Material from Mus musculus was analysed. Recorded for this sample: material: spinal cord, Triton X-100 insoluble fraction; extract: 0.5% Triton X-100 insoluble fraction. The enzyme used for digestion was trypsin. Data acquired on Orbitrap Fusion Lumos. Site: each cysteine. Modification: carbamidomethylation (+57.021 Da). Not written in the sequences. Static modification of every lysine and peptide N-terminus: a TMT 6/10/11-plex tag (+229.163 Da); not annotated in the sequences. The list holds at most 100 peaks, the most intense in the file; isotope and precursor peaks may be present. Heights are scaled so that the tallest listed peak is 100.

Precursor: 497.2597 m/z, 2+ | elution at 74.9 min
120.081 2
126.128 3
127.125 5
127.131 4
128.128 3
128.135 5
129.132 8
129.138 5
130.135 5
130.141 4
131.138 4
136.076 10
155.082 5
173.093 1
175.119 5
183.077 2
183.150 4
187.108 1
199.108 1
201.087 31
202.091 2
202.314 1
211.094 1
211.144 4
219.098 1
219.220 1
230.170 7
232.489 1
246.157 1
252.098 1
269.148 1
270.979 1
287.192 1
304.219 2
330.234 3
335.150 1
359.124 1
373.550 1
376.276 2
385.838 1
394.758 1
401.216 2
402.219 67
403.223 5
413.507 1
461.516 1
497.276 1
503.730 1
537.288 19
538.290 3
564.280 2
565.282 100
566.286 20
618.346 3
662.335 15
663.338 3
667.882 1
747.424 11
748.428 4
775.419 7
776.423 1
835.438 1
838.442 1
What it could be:
1) GDYPLEA [0.95]
Molecular formula: C42[13C]4H69N8[15N]O15
Calculated mass: 992.5018 Da
Mass error: +3.1 ppm
Matched intensity: 88%
Backbone bonds with an ion: 5 of 6
Organism: Mus musculus
Peptide ends: one end was not made by the enzyme
Peak labels:
| m/z | ion |
|---|---|
| 219.098 | y2 |
| 287.192 | b1 |
| 402.219 | b2 |
| 565.282 | b3 |
| 662.335 | b4 |
| 775.419 | b5 |
| 201.087 | y2-H2O |
| 537.288 | a3 |
| 747.424 | a5 |
| 183.150 | int. PL-CO |
| 211.144 | int. PL |
| 136.076 | imm Y |
| 230.170 | intact tag |
| 126.128 | reporter ion |
| 127.125 | reporter ion |
| 127.131 | reporter ion |
| 128.128 | reporter ion |
| 128.135 | reporter ion |
| 129.132 | reporter ion |
| 129.138 | reporter ion |
| 130.135 | reporter ion |
| 130.141 | reporter ion |
| 131.138 | reporter ion |
| 202.091 | y2-H2O isotope |
| 403.223 | b2 isotope |
| 538.290 | a3 isotope |
| 566.286 | b3 isotope |
| 663.338 | b4 isotope |
| 748.428 | a5 isotope |
| 776.423 | b5 isotope |